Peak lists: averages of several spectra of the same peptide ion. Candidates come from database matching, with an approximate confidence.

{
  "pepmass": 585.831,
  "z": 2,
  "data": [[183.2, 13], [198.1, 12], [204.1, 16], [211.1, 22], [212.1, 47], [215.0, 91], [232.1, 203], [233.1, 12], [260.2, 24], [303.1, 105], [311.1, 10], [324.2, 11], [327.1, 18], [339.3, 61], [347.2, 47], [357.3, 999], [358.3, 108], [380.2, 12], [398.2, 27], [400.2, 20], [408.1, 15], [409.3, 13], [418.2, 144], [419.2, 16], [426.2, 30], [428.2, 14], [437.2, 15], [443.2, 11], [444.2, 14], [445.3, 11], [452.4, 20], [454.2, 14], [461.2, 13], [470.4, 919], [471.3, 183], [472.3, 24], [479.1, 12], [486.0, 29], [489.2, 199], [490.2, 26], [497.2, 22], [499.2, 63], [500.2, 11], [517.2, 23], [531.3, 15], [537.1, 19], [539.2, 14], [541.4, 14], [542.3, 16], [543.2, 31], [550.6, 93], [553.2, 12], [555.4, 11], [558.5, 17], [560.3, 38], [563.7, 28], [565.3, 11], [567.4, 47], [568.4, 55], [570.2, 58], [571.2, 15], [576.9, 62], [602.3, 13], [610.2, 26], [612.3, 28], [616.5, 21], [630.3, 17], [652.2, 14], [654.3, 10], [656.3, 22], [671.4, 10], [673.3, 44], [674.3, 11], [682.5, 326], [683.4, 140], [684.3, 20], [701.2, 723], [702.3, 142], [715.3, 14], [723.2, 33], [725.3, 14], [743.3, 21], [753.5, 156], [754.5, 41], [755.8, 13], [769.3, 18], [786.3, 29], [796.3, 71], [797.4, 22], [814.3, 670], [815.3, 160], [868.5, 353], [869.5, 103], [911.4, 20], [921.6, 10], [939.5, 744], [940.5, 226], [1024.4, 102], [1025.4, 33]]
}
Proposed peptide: AC[Carbamidomethyl]ADAVILPLK
Probability: 99%
Mods: carbamidomethylation on C2
Calculated mass: 1169.6478 Da
From protein: Vitellogenin-1 (VTG1, P87498)
Location: 1487-1497
Stretches of unproven order: V6-I7
Assignments: 357.3 (y3); 470.4 (y4); 939.5 (y9); 701.2 (b7); 814.3 (b8); 868.5 (y8); 682.5 (y6); 940.5 (y9 M+1); 232.1 (b2); 489.2 (b5); 471.3 (y4 M+1); 815.3 (b8 M+1); 753.5 (y7); 418.2 (b4); 702.3 (b7 M+1); 358.3 (y3 M+1); 303.1 (b3); 869.5 (y8 M+1); 1024.4 (b10); 550.6 (y10²⁺); 215.0 (b2-NH3); 796.3 (b8-H2O); 576.9 (prec-H2O²⁺); 339.3 (y3-H2O); 570.2 (b6-H2O); 673.3 (a7); 754.5 (y7 M+1); 560.3 (a6); 1025.4 (b10 M+1); 490.2 (b5 M+1); 260.2 (y2); 797.4 (b8-H2O M+1); 452.4 (y4-H2O); 400.2 (b4-H2O); 419.2 (b4 M+1); 571.2 (b6-H2O M+1)

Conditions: The sample was obtained from Gallus gallus. The data were collected using CID fragmentation. Fragments were measured at unit resolution, so match them within 0.5 m/z.